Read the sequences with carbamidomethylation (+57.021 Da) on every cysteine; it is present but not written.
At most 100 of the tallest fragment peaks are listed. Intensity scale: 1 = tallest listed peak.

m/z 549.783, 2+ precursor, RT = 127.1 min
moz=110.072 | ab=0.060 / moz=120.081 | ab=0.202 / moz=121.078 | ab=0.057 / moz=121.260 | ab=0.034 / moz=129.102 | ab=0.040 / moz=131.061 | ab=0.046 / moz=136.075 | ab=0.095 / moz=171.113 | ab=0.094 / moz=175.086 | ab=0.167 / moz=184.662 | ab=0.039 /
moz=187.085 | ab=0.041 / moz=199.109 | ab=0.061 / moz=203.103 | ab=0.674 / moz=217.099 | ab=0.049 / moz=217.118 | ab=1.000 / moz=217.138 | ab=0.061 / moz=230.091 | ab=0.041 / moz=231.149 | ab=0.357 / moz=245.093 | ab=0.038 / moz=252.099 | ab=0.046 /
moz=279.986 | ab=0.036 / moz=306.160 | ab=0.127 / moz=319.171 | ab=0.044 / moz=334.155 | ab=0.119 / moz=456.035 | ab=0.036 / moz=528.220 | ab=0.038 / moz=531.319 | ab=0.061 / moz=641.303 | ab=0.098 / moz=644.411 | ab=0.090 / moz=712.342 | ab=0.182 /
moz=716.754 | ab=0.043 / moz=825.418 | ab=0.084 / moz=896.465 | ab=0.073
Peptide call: HFGDAIALAPS
Posterior probability: 99%
Modified residues: none
Bonds covered: 5 of 10
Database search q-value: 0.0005
Protein match: STI1 domain-containing protein (LOC112288661, A0A2K1JVG5)
Residues: 24-34
Species: Physcomitrium patens
Specificity: one end was not made by the enzyme
Order taken from the database: H1-A5, P10-S11
Peaks accounted for:
| m/z | ion |
|---|---|
| 110.072 | imm H |
| 120.081 | imm F |
| 203.103 | y2+ |
| 528.220 | b5+ |
| 641.303 | b6+ |
| 712.342 | b7+ |
| 825.418 | b8+ |
| 896.465 | b9+ |

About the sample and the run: Derived from Physcomitrium patens. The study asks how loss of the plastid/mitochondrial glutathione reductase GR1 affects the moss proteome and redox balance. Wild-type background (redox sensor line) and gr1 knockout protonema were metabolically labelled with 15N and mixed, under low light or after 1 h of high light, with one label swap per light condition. Sample conditions: material: protonema; treatment: low light; mixed genotypes: wild type background (plastid roGFP2 sensor line) and gr1 knockout. Enzyme used for proteolysis: trypsin. The instrument in this experiment was Q Exactive; ions were fragmented by HCD.